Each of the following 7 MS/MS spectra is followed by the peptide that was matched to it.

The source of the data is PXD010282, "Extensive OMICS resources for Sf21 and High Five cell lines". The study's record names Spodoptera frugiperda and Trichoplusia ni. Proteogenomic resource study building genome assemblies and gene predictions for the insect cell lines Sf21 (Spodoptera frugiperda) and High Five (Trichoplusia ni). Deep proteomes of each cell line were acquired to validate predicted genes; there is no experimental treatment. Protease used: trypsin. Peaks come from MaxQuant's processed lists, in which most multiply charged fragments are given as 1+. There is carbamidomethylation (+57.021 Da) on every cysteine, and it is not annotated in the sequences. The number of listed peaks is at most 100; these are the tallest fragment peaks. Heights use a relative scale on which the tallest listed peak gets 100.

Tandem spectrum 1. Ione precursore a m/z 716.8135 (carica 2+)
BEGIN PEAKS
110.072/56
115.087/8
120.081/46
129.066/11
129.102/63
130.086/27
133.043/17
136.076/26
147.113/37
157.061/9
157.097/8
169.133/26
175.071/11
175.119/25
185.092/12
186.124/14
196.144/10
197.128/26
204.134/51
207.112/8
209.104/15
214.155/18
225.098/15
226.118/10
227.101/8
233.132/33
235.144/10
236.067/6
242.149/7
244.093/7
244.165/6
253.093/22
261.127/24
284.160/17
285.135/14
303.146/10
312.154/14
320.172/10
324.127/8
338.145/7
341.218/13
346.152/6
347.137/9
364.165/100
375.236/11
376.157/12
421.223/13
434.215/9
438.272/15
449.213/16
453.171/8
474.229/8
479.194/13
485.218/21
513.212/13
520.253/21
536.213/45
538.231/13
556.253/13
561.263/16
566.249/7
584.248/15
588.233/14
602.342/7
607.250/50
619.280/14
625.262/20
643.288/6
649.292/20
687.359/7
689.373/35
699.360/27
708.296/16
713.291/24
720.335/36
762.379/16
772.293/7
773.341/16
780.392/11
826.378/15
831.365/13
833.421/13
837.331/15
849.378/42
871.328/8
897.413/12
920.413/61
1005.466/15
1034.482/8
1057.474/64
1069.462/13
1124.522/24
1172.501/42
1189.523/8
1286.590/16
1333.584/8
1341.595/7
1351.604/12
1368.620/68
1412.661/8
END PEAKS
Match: M[Oxidation]LDHAELAGDCGK
Confidence: 99%
Mods: oxidation on M1; Bond coverage: 11 of 12; Source protein: Tonsoku-like protein (LOC118272889, A0A9R0EEJ1); Protein positions: 338-350; Neutral mass: 1431.612 Da
Ions assigned:
110.07  immonium H
129.07  AG internal
129.10  y1-H2O
130.09  y1-NH3
133.04  immonium C(cam)
147.11  y1
186.12  y2-H2O
197.13  b2-CH4SO
204.13  y2
209.10  HA internal
225.10  DH-CO internal
233.13  a2
242.15  LAG internal
244.09  AGD internal
253.09  DH internal
261.13  b2
312.15  b3-CH4SO
338.15  HAE internal
346.15  y3-H2O
347.14  y3-NH3
364.17  y3
376.16  b3
449.21  b8++
453.17  DHAE internal
479.19  y4
485.22  a4
513.21  b4
520.25  b5-CH4SO
536.21  y5
556.25  a5
584.25  b5
607.25  y6
649.29  b6-CH4SO
708.30  precursor-NH3++
713.29  b6
720.34  y7
762.38  b7-CH4SO
826.38  b7
831.37  y8-H2O
833.42  b8-CH4SO
849.38  y8
897.41  b8
920.41  y9
1005.47  b10-CH4SO
1057.47  y10
1069.46  b10
1172.50  y11

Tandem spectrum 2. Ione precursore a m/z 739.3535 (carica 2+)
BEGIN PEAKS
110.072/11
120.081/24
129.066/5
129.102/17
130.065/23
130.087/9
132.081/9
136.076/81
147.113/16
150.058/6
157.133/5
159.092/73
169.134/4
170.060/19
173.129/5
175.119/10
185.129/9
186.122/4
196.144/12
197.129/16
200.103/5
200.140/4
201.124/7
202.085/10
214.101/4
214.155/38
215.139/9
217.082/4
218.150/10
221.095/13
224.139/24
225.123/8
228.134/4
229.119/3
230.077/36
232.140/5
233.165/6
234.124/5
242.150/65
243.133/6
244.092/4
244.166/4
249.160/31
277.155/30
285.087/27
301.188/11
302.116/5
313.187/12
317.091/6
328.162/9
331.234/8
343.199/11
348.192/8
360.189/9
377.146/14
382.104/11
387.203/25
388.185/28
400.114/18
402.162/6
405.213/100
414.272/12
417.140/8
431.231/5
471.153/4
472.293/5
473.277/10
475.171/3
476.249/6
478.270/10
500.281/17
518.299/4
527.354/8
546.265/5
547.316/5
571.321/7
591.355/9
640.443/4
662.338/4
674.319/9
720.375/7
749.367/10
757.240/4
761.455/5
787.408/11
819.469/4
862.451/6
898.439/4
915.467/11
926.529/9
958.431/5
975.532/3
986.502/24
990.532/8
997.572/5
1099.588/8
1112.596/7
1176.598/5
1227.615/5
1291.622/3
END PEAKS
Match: WDDAGNDIIM[Oxidation]LAK
Confidence: 90%
Mods: oxidation on M10; Bond coverage: 10 of 12; Neutral mass: 1476.692 Da
Ions assigned:
129.10  y1-H2O
130.09  y1-NH3
147.11  y1
159.09  immonium W
200.14  y2-H2O
201.12  y2-NH3
218.15  y2
302.12  b2
331.23  y3
414.27  y4-CH4SO
417.14  b3
478.27  y4
527.35  y5-CH4SO
591.36  y5
640.44  y6-CH4SO
757.24  b7-NH3
819.47  y7
926.53  y9-CH4SO
990.53  y9
997.57  y10-CH4SO
1112.60  y11-CH4SO
1176.60  y11
1291.62  y12

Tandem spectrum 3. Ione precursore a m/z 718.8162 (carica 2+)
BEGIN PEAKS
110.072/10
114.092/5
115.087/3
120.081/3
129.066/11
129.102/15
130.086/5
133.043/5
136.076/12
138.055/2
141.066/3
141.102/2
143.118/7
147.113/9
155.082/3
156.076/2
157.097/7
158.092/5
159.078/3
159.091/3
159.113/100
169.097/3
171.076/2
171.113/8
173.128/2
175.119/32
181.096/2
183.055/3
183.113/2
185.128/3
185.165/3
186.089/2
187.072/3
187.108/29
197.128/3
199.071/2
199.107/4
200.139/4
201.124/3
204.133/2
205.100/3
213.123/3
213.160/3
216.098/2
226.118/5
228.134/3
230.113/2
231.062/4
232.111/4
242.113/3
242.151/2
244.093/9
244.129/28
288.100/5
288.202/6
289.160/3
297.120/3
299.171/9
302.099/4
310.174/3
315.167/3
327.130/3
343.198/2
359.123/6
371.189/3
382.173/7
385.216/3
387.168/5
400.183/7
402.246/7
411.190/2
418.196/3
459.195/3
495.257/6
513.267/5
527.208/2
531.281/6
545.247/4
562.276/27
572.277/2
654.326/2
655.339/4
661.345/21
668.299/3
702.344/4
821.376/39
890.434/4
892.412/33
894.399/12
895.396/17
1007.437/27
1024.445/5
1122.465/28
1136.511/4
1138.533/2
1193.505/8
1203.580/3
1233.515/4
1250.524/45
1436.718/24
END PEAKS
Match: SVGADDACVCNLR
Confidence: 99%
Mods: only the fixed ones; Bond coverage: 11 of 12; Source protein: Polycomb group protein ASXL3 (LOC118273042, A0A9R0EME7); Protein positions: 974-986; Neutral mass: 1435.618 Da
Ions assigned:
129.07  GA internal
129.10  VG-CO internal
133.04  immonium C(cam)
157.10  VG internal
158.09  y1-NH3
159.11  a2
169.10  b2-H2O
175.12  y1
187.07  AD internal
187.11  b2
200.14  NL-CO internal
226.12  b3-H2O
228.13  NL internal
231.06  DD internal
244.09  GAD internal
244.13  b3
288.20  y2
302.10  ADD internal
315.17  b4
385.22  y3-NH3
402.25  y3
411.19  y6++
527.21  b6-H2O
545.25  y4-NH3
562.28  y4
661.35  y5
821.38  y6
892.41  y7
1007.44  y8
1122.47  y9
1193.51  y10
1250.52  y11

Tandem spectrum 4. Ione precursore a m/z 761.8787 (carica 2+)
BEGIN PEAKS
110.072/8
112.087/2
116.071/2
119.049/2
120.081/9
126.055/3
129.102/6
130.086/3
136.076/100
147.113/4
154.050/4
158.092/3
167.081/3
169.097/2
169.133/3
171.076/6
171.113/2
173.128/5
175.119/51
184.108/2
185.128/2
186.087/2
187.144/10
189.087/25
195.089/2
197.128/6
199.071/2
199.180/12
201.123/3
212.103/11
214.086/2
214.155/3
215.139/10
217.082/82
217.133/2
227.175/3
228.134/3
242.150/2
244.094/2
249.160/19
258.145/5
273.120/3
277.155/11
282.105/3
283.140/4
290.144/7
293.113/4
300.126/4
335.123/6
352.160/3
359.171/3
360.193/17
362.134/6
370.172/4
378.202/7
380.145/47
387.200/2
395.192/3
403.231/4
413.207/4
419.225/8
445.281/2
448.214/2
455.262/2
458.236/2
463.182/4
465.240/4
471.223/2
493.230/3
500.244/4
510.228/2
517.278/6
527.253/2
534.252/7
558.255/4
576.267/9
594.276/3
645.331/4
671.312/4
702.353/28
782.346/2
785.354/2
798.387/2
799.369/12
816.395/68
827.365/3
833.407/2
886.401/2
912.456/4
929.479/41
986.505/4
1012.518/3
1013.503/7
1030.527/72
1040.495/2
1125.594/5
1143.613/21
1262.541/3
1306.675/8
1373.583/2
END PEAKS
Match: SEYLTINGQNLDR
Confidence: 99%
Mods: none; Bond coverage: 11 of 12; Neutral mass: 1521.743 Da
Ions assigned:
112.09  immonium R-NH3
136.08  immonium Y
158.09  y1-NH3
175.12  y1
186.09  GQ internal
187.14  LT-CO internal
189.09  a2
197.13  LT-H2O internal
199.07  b2-H2O
215.14  LT internal
217.08  b2
228.13  IN internal
249.16  YL-CO internal
273.12  y2-NH3
277.16  YL internal
290.14  y2
293.11  EY internal
360.19  YLT-H2O internal
362.13  b3-H2O
378.20  YLT internal
380.15  b3
403.23  y3
465.24  y8++
471.22  QNLD internal
493.23  b4
500.24  y4-NH3
517.28  y4
576.27  b5-H2O
594.28  b5
645.33  y5
702.35  y6
798.39  y7-H2O
799.37  y7-NH3
816.40  y7
912.46  y8-NH3
929.48  y8
1012.52  y9-H2O
1013.50  y9-NH3
1030.53  y9
1125.59  y10-H2O
1143.61  y10
1306.68  y11

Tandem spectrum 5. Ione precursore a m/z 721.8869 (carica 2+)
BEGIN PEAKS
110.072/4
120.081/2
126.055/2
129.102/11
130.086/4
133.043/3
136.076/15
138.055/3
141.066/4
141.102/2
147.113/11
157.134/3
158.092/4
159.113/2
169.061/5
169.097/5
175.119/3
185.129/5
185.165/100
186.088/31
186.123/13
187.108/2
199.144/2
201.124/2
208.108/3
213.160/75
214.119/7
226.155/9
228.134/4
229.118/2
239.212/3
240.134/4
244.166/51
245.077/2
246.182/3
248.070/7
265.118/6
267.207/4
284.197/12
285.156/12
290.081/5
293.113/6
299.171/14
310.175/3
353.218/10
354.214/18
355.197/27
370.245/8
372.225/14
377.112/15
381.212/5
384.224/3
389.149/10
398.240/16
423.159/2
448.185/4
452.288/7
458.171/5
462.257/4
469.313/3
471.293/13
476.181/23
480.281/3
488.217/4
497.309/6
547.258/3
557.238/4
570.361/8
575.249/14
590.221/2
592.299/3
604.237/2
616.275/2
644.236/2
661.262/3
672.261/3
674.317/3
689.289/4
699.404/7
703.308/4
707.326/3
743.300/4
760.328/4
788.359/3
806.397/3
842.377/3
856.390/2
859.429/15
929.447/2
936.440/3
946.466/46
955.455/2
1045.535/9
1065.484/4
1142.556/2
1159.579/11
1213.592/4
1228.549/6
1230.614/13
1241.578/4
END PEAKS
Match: VLANVSCEVVQPK
Confidence: 99%
Mods: only the fixed ones; Bond coverage: 11 of 12; Source protein: Exosome complex component RRP45 (LOC118263331, A0A2H1VBU5); Protein positions: 55-67; Neutral mass: 1441.759 Da
Ions assigned:
129.10  y1-H2O
130.09  y1-NH3
133.04  immonium C(cam)
147.11  y1
157.13  LA-CO internal
158.09  AN-CO internal
159.11  VS-CO internal
169.10  VS-H2O internal
185.13  LA internal
185.17  a2
186.09  AN internal
186.12  NV-CO internal
187.11  VS internal
199.14  VV internal
201.12  EV-CO internal
213.16  b2
214.12  NV internal
226.16  y2-H2O
228.13  VQ internal
229.12  EV internal
244.17  y2
248.07  SC internal
284.20  b3
285.16  ANV internal
290.08  CE internal
299.17  LAN internal
354.21  y3-H2O
355.20  y3-NH3
370.25  a4
372.23  y3
377.11  SCE internal
381.21  b4-NH3
389.15  CEV internal
398.24  b4
469.31  a5
471.29  y4
476.18  VSCE internal
480.28  b5-NH3
488.22  CEVV internal
497.31  b5
570.36  y5
699.40  y6
856.39  b8-NH3
859.43  y7
929.45  y8-NH3
946.47  y8
955.46  b9-NH3
1045.54  y9
1142.56  y10-NH3
1159.58  y10
1213.59  y11-NH3
1230.61  y11

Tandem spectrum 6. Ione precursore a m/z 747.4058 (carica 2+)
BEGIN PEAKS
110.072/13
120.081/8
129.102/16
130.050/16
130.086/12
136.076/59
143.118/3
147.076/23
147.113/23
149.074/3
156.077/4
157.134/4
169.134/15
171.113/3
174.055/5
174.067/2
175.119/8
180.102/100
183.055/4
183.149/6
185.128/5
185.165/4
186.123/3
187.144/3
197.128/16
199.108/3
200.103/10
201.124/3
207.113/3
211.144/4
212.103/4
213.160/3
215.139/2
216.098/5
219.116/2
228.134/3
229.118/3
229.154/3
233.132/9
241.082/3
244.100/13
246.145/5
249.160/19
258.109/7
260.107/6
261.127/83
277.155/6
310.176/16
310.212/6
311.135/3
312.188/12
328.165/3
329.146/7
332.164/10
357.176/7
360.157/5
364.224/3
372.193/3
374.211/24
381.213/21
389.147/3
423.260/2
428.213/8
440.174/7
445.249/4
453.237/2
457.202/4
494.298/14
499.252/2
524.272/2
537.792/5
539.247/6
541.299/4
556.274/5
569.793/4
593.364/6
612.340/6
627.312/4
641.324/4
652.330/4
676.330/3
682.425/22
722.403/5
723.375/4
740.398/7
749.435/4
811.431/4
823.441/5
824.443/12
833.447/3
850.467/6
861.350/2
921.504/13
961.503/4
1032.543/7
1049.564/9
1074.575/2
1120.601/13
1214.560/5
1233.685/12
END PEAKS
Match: LM[Oxidation]LAQAQEVIAYK
Confidence: 99%
Mods: oxidation on M2; Bond coverage: 11 of 12; Neutral mass: 1492.797 Da
Ions assigned:
129.10  y1-H2O
130.09  y1-NH3
136.08  immonium Y
147.11  y1
197.13  b2-CH4SO
233.13  a2
261.13  b2
310.18  y2
310.21  b3-CH4SO
311.14  AQE-H2O internal
329.15  AQE internal
332.16  M[Oxidation]LA internal
357.18  QEV internal
374.21  b3
381.21  y3
428.21  AQEV internal
445.25  b4
457.20  QAQE internal
494.30  y4
593.36  y5
627.31  b6-NH3
722.40  y6
833.45  y7-NH3
850.47  y7
921.50  y8
1032.54  y9-NH3
1049.56  y9
1120.60  y10
1233.69  y11

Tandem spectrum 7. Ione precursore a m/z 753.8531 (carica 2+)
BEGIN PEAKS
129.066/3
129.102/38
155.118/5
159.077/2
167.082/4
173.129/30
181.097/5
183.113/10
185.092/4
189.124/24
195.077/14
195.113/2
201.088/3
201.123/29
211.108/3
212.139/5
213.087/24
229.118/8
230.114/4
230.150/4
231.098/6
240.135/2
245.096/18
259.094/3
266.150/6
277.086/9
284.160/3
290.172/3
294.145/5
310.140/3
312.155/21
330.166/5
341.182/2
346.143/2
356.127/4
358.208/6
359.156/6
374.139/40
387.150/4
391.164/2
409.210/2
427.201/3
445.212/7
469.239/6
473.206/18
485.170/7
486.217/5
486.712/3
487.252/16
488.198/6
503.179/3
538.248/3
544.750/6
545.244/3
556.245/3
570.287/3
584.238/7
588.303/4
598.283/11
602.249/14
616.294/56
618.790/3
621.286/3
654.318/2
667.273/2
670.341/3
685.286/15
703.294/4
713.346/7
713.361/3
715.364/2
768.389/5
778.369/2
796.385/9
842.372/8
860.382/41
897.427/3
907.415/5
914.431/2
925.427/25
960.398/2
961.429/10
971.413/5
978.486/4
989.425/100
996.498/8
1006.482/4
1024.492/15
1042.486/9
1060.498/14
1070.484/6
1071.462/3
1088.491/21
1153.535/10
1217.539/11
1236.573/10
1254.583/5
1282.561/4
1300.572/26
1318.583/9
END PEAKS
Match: KTGAEEPM[Oxidation]EVETVA
Confidence: 99%
Mods: oxidation on M8; Bond coverage: 10 of 13; Neutral mass: 1505.692 Da
Ions assigned:
189.12  y2
212.14  b2-H2O
230.11  TGA internal
230.15  b2
290.17  y3
312.16  VET-H2O internal
330.17  VET internal
341.18  b4-NH3
356.13  EPM[Oxidation]-H2O internal
358.21  b4
359.16  TGAE internal
374.14  EPM[Oxidation] internal
387.15  GAEE internal
469.24  b5-H2O
473.21  PM[Oxidation]EV internal
487.25  b5
503.18  EEPM[Oxidation] internal
544.75  b10++
588.30  a6
598.28  b6-H2O
602.25  PM[Oxidation]EVE internal
616.29  b6
703.29  PM[Oxidation]EVET internal
713.35  b7
796.39  b8-CH4SO
842.37  b8-H2O
860.38  b8
925.43  b9-CH4SO
961.43  a9
971.41  b9-H2O
989.43  b9
1024.49  b10-CH4SO
1060.50  a10
1070.48  b10-H2O
1071.46  b10-NH3
1088.49  b10
1153.54  b11-CH4SO
1217.54  b11
1254.58  b12-CH4SO
1300.57  b12-H2O
1318.58  b12